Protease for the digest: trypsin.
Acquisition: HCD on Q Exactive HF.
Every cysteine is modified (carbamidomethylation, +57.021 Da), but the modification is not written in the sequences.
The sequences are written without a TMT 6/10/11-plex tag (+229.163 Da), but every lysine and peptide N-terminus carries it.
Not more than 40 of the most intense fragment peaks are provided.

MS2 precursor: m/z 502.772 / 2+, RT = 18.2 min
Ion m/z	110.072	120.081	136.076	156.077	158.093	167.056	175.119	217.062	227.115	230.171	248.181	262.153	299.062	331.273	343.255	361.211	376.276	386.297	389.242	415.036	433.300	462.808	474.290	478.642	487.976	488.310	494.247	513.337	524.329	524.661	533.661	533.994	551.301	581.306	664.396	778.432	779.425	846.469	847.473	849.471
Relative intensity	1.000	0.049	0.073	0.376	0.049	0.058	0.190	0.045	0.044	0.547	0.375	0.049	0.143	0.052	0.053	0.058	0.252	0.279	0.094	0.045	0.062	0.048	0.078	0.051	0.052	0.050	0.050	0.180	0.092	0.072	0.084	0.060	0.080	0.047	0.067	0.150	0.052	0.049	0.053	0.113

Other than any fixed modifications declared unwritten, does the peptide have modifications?
No, none to report.

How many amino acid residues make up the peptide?
7 amino acid residues.

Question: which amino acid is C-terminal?
H (histidine).

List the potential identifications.
YASINAH (probable, 95%)

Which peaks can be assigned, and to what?
110.07: immonium H, 136.08: immonium Y, 156.08: y1, 227.12: y2, 230.17: whole tag, 551.30: b3, 664.40: b4, 778.43: b5, 849.47: b6